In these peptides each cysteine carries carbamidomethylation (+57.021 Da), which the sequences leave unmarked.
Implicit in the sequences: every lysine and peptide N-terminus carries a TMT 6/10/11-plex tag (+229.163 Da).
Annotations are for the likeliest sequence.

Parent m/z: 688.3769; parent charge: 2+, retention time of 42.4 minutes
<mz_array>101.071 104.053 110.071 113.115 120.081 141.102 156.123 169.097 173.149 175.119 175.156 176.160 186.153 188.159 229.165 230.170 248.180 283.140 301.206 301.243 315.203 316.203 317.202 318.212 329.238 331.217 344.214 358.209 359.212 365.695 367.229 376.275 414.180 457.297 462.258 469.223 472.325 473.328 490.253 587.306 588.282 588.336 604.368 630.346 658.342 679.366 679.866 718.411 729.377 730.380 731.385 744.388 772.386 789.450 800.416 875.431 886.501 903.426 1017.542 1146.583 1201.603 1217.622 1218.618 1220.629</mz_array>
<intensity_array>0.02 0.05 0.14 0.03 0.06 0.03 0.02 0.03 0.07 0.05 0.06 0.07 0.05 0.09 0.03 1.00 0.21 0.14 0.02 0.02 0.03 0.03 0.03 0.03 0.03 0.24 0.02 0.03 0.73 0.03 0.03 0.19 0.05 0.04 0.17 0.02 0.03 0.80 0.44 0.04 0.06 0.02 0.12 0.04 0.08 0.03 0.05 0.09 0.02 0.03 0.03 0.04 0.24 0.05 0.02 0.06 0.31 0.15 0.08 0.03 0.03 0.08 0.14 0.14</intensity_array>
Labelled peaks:
376.275,y1
473.328,y2
604.368,y3
718.411,y4
789.450,y5
886.501,y6
1017.542,y7
359.212,b1
490.253,b2
587.306,b3
658.342,b4
772.386,b5
903.426,b6
331.217,a1
462.258,a2
630.346,a4
744.388,a5
875.431,a6
679.366,precursor-H2O^2
679.866,precursor-NH3^2
141.102,internal PA-CO
169.097,internal PA
283.140,internal PAN
414.180,internal MPAN
104.053,Imm-M
230.170,tag ion
Leading candidate: EMPANMPK (99%)
Mods: only the fixed ones; Formula: C54[13C]8H104N12[15N]2O16S2; Calculated mass: 1374.7405 Da; Precursor mass error: -0.9 ppm; Explained intensity: 73%; Backbone bonds with an ion: 7 of 7; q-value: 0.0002; Neutral mass: 1374.739 Da

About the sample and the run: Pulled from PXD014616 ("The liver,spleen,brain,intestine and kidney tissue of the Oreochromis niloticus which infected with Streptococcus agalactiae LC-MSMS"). Taxonomy: Oreochromis niloticus niloticus. The sample: fraction: 10. The protease used was trypsin. Instrument = Q Exactive; fragmentation = HCD.